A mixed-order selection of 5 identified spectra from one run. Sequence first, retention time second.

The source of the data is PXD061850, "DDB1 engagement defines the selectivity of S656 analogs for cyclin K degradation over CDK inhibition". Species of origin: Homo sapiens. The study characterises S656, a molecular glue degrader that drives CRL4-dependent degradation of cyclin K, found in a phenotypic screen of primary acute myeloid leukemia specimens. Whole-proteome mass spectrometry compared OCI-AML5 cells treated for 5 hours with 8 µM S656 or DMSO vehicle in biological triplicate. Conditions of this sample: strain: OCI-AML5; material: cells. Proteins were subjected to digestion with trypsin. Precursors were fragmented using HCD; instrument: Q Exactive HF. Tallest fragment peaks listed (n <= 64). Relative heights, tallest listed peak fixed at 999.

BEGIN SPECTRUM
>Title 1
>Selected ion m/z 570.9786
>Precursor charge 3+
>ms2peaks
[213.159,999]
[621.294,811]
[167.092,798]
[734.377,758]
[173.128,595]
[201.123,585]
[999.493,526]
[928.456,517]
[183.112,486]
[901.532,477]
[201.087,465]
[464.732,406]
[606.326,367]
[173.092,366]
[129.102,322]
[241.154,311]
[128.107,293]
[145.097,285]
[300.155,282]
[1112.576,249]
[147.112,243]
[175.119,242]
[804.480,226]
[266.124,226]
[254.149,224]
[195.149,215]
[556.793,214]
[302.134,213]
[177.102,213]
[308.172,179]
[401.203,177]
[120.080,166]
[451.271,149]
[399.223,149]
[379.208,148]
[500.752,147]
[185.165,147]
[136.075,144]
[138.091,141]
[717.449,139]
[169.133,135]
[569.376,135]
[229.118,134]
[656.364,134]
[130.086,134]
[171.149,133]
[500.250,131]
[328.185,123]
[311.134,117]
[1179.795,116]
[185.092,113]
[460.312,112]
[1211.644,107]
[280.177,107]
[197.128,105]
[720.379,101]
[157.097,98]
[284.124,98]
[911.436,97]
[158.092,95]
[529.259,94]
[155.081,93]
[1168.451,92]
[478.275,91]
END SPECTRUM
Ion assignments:
y1 +R	175.119
y7	621.294
y8 +L	734.377
y9 +H[+57.0215]	928.456
y9^2	464.732
y10 +A	999.493
y10^2	500.250
y11 +L	1112.576
y11^2	556.793
y12 +V	1211.644
y12^2	606.326
y14^2 +EV	720.379
b2 +VT	201.123
b4 +AE	401.203
y1-NH3	158.092
y9-NH3	911.436
b2-H2O	183.112
b3-H2O	254.149
a2	173.128
internal TA-CO	145.097
internal TA-H2O	155.081
internal TA	173.092
internal VL-CO	185.165
internal AE	201.087
internal VL	213.159
internal EV	229.118
internal AH[+57.0215]	266.124
internal H[+57.0215]L-CO	280.177
internal TAE-H2O	284.124
internal AEV	300.155
internal TAE	302.134
internal H[+57.0215]L	308.172
internal EVV	328.185
internal LAH[+57.0215]	379.208
internal AEVV	399.223
internal VLAH[+57.0215]	478.275
y10^2+i	500.752
Possible peptides:
1) VTAEVVLAH[+57.0215]LGGGSTSR (fairly high, 90%)
Retention time: 85.5 min

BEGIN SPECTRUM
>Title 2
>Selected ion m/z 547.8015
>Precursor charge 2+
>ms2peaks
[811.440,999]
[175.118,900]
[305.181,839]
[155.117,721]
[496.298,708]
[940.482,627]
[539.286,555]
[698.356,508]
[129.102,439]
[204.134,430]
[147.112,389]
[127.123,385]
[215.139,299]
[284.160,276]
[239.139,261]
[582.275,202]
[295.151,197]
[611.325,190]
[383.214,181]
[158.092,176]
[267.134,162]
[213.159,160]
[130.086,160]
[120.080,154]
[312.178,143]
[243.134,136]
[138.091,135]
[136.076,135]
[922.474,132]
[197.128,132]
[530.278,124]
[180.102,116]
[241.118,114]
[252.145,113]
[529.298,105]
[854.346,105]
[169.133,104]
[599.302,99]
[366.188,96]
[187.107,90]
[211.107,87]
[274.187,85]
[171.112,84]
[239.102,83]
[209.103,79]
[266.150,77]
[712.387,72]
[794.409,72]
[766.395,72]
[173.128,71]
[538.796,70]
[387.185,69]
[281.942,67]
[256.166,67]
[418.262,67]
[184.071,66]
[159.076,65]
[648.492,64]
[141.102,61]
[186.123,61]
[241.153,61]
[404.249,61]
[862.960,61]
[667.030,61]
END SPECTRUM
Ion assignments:
y1 +R	175.118
y2 +H	312.178
y3 +A	383.214
y4 +I	496.298
y5 +D	611.325
y6 +S	698.356
y7 +L	811.440
y8 +E	940.482
b1 +[+26.0157]-K	155.117
b2 +E	284.160
b5 +LSD	599.302
b6 +I	712.387
y1-NH3	158.092
y2-NH3	295.151
y3-NH3	366.188
y7-NH3	794.409
y8-H2O	922.474
b2-H2O	266.150
b2-NH3	267.134
b5-NH3	582.275
b7-NH3	766.395
a1	127.123
a2	256.166
parent-H2O^2	538.796
parent-NH3^2	539.286
internal AH	209.103
internal EL-CO	215.139
internal EL	243.134
internal SDIA	387.185
Possible peptides:
1) [+26.0157]-KELSDIAHR (fairly high, 90%)
Retention time: 34.9 min

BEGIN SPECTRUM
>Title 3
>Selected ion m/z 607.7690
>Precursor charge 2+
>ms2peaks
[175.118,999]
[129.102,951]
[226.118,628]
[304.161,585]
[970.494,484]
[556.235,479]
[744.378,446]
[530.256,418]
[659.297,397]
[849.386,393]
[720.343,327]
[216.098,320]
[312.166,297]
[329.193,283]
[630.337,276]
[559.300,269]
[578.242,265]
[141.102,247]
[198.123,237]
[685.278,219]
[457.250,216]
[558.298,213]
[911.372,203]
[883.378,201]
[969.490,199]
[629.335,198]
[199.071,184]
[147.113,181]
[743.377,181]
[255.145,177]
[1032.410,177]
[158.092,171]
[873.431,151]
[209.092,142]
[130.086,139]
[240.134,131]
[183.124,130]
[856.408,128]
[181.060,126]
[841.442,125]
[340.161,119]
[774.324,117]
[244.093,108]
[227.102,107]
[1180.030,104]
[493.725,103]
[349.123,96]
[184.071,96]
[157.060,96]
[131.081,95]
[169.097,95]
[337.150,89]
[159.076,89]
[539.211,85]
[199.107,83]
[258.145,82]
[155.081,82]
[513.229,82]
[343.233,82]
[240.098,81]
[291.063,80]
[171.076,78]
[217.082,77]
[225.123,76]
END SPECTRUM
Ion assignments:
y1 +R	175.118
y2 +E	304.161
y4 +PE	530.256
y5 +E	659.297
y6 +D	774.324
y8 +EE	1032.410
b1 +[+26.0157]-R	183.124
b2 +E	312.166
b4 +ED	556.235
b5 +E	685.278
b7 +PE	911.372
y1-NH3	158.092
y4-NH3	513.229
b4-NH3	539.211
a7	883.378
Possible peptides:
1) [+26.0157]-REEDEPEER (fairly high, 85%)
2) something unlisted (very low, 15%)
Retention time: 16.2 min

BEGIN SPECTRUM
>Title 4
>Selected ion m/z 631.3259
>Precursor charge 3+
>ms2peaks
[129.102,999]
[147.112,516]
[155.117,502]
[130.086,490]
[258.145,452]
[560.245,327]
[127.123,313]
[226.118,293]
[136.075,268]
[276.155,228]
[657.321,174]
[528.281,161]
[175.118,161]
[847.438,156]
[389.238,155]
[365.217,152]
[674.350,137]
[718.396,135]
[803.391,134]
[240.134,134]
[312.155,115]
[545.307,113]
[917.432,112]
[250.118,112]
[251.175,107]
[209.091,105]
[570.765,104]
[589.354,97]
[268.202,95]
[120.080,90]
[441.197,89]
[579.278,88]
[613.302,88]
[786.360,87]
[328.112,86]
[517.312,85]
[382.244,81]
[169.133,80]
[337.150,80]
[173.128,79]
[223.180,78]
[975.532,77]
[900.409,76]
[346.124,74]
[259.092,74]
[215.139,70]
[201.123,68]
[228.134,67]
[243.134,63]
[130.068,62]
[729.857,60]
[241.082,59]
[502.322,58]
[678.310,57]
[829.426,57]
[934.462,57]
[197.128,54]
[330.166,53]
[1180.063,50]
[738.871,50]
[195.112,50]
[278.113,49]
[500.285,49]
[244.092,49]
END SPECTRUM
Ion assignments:
y1 +K	147.112
y2 +E	276.155
y3 +L	389.238
y4 +L	502.322
y5 +S	589.354
y6 +E	718.396
y7 +E	847.438
y8 +K	975.532
b1 +[+26.0157]-K	155.117
b2 +L	268.202
b3 +N	382.244
b4 +Y	545.307
b5 +E	674.350
b6 +E	803.391
b7 +N	917.432
y1-H2O	129.102
y1-NH3	130.086
y2-H2O	258.145
y2-NH3^2	130.068
y7-H2O	829.426
b2-NH3	251.175
b3-NH3	365.217
b4-NH3	528.281
b5-NH3	657.321
b6-NH3	786.360
b7-NH3	900.409
b9-NH3^2	579.278
a1	127.123
a4	517.312
internal SL-CO	173.128
internal SL	201.123
internal LE-CO	215.139
internal LN	228.134
internal EE-H2O	241.082
internal LE	243.134
internal EN	244.092
internal NY-CO	250.118
internal EE	259.092
internal NY	278.113
internal ESL-H2O	312.155
internal EES-H2O	328.112
internal ESL	330.166
internal EES	346.124
imm. Y	136.075
Possible peptides:
1) [+26.0157]-KLNYEENKEESLLEK (fairly high, 90%)
Retention time: 63.9 min

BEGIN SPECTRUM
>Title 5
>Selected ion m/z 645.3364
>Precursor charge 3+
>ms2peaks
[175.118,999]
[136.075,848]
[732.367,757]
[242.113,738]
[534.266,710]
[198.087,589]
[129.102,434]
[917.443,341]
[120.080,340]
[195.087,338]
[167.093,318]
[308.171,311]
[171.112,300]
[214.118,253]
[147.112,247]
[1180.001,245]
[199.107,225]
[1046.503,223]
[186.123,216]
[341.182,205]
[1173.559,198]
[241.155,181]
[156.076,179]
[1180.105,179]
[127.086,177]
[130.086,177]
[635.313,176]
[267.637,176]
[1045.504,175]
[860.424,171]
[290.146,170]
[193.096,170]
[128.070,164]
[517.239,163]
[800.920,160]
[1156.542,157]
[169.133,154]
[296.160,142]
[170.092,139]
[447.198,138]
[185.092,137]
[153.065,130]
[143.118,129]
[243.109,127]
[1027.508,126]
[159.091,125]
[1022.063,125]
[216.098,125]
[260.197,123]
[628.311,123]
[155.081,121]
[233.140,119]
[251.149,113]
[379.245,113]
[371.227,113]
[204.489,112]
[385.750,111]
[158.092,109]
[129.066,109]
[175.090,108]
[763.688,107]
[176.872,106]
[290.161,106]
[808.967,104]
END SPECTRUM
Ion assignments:
y1 +R	175.118
y2 +D	290.146
y4 +PF	534.266
y4^2	267.637
y5 +T	635.313
y6 +P	732.367
y8 +GA	860.424
y9 +G	917.443
y10 +Q	1045.504
y11 +Q	1173.559
b1 +[+26.0157]-T	128.070
b2 +N	242.113
b3 +V	341.182
y1-NH3	158.092
y4-NH3	517.239
y11-NH3	1156.542
a2	214.118
internal GA	129.066
internal LG-CO	143.118
internal GH-CO	167.093
internal LG	171.112
internal GH	195.087
internal PT	199.107
internal QGG	243.109
internal HL	251.149
internal PTP	296.160
internal LGH	308.171
imm. F	120.080
y10+i	1046.503
Possible peptides:
1) [+26.0157]-TNVLGHLQQGGAPTPFDR (fairly high, 90%)
Retention time: 86.0 min